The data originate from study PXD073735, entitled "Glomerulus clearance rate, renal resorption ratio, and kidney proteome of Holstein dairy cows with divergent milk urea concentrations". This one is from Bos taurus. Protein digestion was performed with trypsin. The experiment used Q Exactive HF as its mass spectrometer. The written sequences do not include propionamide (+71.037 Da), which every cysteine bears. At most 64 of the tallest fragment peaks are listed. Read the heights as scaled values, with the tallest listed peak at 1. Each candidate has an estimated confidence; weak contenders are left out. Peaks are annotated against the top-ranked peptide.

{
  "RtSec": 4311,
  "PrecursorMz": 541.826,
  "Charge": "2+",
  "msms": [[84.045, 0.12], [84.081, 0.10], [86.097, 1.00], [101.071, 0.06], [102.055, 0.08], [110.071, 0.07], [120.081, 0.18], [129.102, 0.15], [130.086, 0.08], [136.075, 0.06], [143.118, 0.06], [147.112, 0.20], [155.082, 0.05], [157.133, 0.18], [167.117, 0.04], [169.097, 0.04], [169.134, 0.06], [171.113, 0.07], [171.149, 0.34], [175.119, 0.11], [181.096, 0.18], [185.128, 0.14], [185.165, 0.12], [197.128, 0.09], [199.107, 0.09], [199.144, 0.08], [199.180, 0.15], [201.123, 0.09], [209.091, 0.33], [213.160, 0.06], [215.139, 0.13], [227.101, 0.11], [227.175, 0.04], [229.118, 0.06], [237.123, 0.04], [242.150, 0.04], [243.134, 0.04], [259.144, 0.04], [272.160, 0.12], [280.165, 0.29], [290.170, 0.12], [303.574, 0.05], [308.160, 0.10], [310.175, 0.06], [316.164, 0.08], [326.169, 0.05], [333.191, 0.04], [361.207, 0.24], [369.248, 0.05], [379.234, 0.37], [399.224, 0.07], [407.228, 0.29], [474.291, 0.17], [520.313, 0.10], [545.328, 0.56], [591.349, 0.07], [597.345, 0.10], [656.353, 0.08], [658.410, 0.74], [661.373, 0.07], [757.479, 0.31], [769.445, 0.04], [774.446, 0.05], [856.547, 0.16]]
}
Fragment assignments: 147.112 = y1 +K | 290.170 = y2 +E(+14.02) | 361.207 = y3 +A | 474.291 = y4 +L | 545.328 = y5 +A | 658.410 = y6 +L | 757.479 = y7 +V | 856.547 = y8 +V | 227.101 = b2 +EP | 326.169 = b3 +V | 129.102 = y1-18 | 130.086 = y1-17 | 272.160 = y2-18 | 209.091 = b2-18 | 308.160 = b3-18 | 407.228 = b4-18 | 520.313 = b5-18 | 591.349 = b6-18 | 102.055 = a1 | 199.107 = a2 | 157.133 = LA-28 internal | 169.134 = PV-28 internal | 171.149 = VV-28 internal | 185.128 = LA internal | 185.165 = VL-28 internal | 197.128 = PV internal | 199.144 = VV internal | 213.160 = VL internal | 369.248 = LALA internal | 399.224 = ALAE(+14.02) internal | 84.045 = imm(E-18) | 84.081 = imm(K-17) | 86.097 = imm(L/I)
Putative IDs:
1. EPVVLALAE(+14.02)K 0.90
PTMs: methylation on E9; Theoretical neutral mass: 1081.6383 Da; Matched intensity: 70%; Bonds covered: 8 of 9; Protein match: Aldo-keto reductase family 1 member A1 (AKR1A1, Q3ZCJ2); Protein positions: 231-240; Neutral mass: 1081.637 Da; Order not shown by the fragments: E1-P2